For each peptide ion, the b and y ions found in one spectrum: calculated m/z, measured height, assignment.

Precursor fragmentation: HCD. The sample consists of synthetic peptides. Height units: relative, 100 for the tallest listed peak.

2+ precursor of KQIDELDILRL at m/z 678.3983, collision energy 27
132.102 3% (y(1)+)
257.161 13% (b(2)+)
288.203 7% (y(2)+)
370.245 17% (b(3)+)
401.287 8% (y(3)+)
485.272 17% (b(4)+)
514.371 28% (y(4)+)
612.851 19% (b(10)++)
614.351 13% (y(10)++)
629.398 20% (y(5)+)
727.398 7% (b(6)+)
742.482 18% (y(6)+)
842.425 19% (b(7)+)
871.525 34% (y(7)+)
955.509 4% (b(8)+)
986.552 59% (y(8)+)
1068.594 5% (b(9)+)
1099.636 100% (y(9)+)
1227.694 54% (y(10)+)

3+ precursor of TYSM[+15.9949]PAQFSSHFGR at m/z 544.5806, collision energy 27
232.140 2% (y(2)+)
265.118 15% (b(2)+)
352.150 4% (b(3)+)
379.209 4% (y(3)+)
419.204 2% (y(7)++)
483.233 4% (y(8)++)
499.186 2% (b(4)+)
516.268 3% (y(4)+)
518.752 4% (y(9)++)
567.278 100% (y(10)++)
603.300 4% (y(5)+)
640.796 9% (y(11)++)
684.312 37% (y(12)++)
690.332 7% (y(6)+)
765.843 2% (y(13)++)
837.400 9% (y(7)+)
965.459 5% (y(8)+)
1036.496 2% (y(9)+)
1133.549 13% (y(10)+)

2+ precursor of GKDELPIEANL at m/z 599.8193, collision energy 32
132.102 27% (y(1)+)
186.124 15% (b(2)+)
246.145 42% (y(2)+)
301.151 16% (b(3)+)
317.182 9% (y(3)+)
320.669 20% (b(6)++)
377.211 4% (b(7)++)
430.193 22% (b(4)+)
441.732 19% (b(8)++)
446.225 9% (y(4)+)
477.251 6% (b(9)++)
543.277 100% (b(5)+)
640.330 36% (b(6)+)
656.361 59% (y(6)+)
753.414 50% (b(7)+)
882.457 50% (b(8)+)
953.494 42% (b(9)+)
1067.537 20% (b(10)+)

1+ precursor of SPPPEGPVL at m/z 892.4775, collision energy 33
185.092 11% (b(2)+)
282.145 10% (b(3)+)
328.223 3% (y(3)+)
385.245 3% (y(4)+)
508.240 5% (b(5)+)
565.262 6% (b(6)+)
611.340 14% (y(6)+)
708.393 100% (y(7)+)
761.383 5% (b(8)+)
805.445 19% (y(8)+)

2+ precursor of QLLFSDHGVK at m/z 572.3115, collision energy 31
147.113 19% (y(1)+)
242.150 42% (b(2)+)
246.181 6% (y(2)+)
303.203 16% (y(3)+)
355.234 26% (b(3)+)
395.198 23% (y(7)++)
440.262 51% (y(4)+)
451.740 13% (y(8)++)
499.259 2% (b(9)++)
508.282 2% (y(9)++)
555.289 17% (y(5)+)
642.321 70% (y(6)+)
789.389 100% (y(7)+)
902.473 94% (y(8)+)
997.510 2% (b(9)+)
1015.557 16% (y(9)+)

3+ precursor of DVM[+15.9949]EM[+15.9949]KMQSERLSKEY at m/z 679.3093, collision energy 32
182.081 100% (y(1)+)
215.103 68% (b(2)+)
311.124 7% (y(2)+)
362.138 41% (b(3)+)
398.222 6% (y(6)++)
439.219 25% (y(3)+)
491.181 10% (b(4)+)
506.259 6% (y(8)++)
526.251 23% (y(4)+)
570.288 14% (y(9)++)
635.808 20% (y(10)++)
699.856 29% (y(11)++)
773.374 20% (y(12)++)
837.895 25% (y(13)++)
863.402 23% (b(14)++)
911.413 35% (y(14)++)
1011.511 19% (y(8)+)
1139.569 12% (y(9)+)
1270.610 10% (y(10)+)

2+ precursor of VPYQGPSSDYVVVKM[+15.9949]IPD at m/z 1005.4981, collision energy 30
197.128 26% (b(2)+)
231.098 100% (y(2)+)
344.182 21% (y(3)+)
360.192 17% (b(3)+)
488.250 26% (b(4)+)
491.217 4% (y(4)+)
545.272 20% (b(5)+)
619.312 31% (y(5)+)
718.380 11% (y(6)+)
729.357 4% (b(7)+)
760.393 3% (b(14)++)
816.389 8% (b(8)+)
817.449 7% (y(7)+)
825.906 3% (y(15)++)
833.911 61% (b(15)++)
890.453 38% (b(16)++)
931.416 28% (b(9)+)
938.979 4% (b(17)++)
955.964 9% (y(17)++)
1079.581 3% (y(9)+)
1094.479 43% (b(10)+)
1193.547 78% (b(11)+)
1292.616 93% (b(12)+)
1391.684 56% (b(13)+)
1519.779 20% (b(14)+)
1522.746 8% (y(14)+)

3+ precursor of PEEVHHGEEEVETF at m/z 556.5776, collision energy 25
166.086 67% (y(1)+)
227.103 5% (b(2)+)
267.134 53% (y(2)+)
356.145 4% (b(3)+)
365.169 1% (b(6)++)
396.177 2% (y(3)+)
455.214 2% (b(4)+)
458.201 2% (b(8)++)
522.723 6% (b(9)++)
587.244 70% (b(10)++)
592.273 4% (b(5)+)
636.778 57% (b(11)++)
701.299 100% (b(12)++)
729.331 4% (b(6)+)
751.823 32% (b(13)++)
915.396 2% (b(8)+)
1044.438 1% (b(9)+)
1173.481 4% (b(10)+)
1272.549 2% (b(11)+)

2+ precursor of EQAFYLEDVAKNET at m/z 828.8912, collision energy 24
120.066 11% (y(1)+)
249.108 13% (y(2)+)
258.108 100% (b(2)+)
329.146 94% (b(3)+)
363.151 31% (y(3)+)
476.214 35% (b(4)+)
491.246 70% (y(4)+)
562.283 57% (y(5)+)
591.288 2% (y(10)++)
639.277 22% (b(5)+)
661.352 19% (y(6)+)
704.841 6% (b(12)++)
752.361 13% (b(6)+)
769.362 26% (b(13)++)
776.378 30% (y(7)+)
881.404 7% (b(7)+)
905.421 39% (y(8)+)
996.431 6% (b(8)+)
1018.505 46% (y(9)+)
1095.499 9% (b(9)+)
1166.536 7% (b(10)+)
1181.568 46% (y(10)+)
1294.631 4% (b(11)+)
1328.637 26% (y(11)+)
1399.674 31% (y(12)+)
1408.674 6% (b(12)+)

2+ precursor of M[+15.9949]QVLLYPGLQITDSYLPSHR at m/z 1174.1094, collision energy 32
175.119 10% (y(1)+)
276.101 33% (b(2)+)
375.170 47% (b(3)+)
488.254 37% (b(4)+)
496.263 26% (y(4)+)
601.338 13% (b(5)+)
609.347 6% (y(5)+)
764.401 6% (b(6)+)
792.412 13% (y(14)++)
859.442 23% (y(7)+)
873.944 7% (y(15)++)
1075.517 9% (y(9)+)
1188.601 4% (y(10)+)
1316.659 8% (y(11)+)
1486.765 8% (y(13)+)
1583.818 100% (y(14)+)
1746.881 27% (y(15)+)
1859.965 9% (y(16)+)
1973.049 8% (y(17)+)